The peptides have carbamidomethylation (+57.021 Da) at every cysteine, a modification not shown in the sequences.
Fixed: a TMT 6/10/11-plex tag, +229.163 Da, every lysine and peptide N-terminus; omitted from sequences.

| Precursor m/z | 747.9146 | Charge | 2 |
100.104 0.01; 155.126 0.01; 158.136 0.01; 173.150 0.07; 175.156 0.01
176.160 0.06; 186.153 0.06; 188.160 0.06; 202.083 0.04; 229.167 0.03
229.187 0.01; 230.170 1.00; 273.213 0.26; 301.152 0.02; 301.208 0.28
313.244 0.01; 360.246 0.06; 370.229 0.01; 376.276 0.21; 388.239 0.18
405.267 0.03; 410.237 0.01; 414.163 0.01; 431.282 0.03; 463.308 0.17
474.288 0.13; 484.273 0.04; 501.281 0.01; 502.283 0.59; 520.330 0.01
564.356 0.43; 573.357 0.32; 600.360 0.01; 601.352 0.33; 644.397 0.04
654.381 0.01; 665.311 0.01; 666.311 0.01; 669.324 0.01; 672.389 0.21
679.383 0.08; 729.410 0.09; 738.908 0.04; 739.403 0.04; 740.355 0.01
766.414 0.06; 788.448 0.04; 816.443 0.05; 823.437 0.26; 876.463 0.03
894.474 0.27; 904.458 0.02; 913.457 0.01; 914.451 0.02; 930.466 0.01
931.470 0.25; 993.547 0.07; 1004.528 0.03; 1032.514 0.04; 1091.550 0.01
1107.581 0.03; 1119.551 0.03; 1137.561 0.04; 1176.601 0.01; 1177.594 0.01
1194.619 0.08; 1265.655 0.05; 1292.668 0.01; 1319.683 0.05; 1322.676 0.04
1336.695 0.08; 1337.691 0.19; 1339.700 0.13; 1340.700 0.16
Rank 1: ASNVAGSDTSK, 0.99
Intensity explained: 82%
Backbone bonds with an ion: 10 of 10
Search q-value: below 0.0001
From protein: Titin (Ttn, A2ASS6)
Position in protein: 9308-9318
Residues whose order the peaks leave open: none
Annotation: 202.083: internal-SN, 230.170: tag ion, 273.213: a1, 301.152: internal-SNV, 301.208: b1, 360.246: a2, 370.229: b2-H2O, 376.276: y1, 388.239: b2, 463.308: y2, 474.288: a3, 484.273: b3-H2O, 502.283: b3, 564.356: y3, 573.357: a4, 601.352: b4, 644.397: a5, 654.381: b5-H2O, 672.389: b5, 679.383: y4, 729.410: b6, 738.908: parent-H2O(2+), 739.403: parent-NH3(2+), 766.414: y5, 788.448: a7, 816.443: b7, 823.437: y6, 876.463: y7-H2O, 894.474: y7, 913.457: b8-H2O, 914.451: b8-NH3, 931.470: b8, 993.547: y8, 1004.528: a9, 1032.514: b9, 1091.550: a10, 1107.581: y9, 1119.551: b10, 1176.601: y10-H2O, 1177.594: y10-NH3, 1194.619: y10

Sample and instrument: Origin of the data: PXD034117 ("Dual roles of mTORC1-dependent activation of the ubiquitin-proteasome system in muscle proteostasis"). Sample: Mus musculus. Experimental condition: material: skeletal muscle. The peptides come from proteins digested with trypsin. MS used: Q Exactive HF.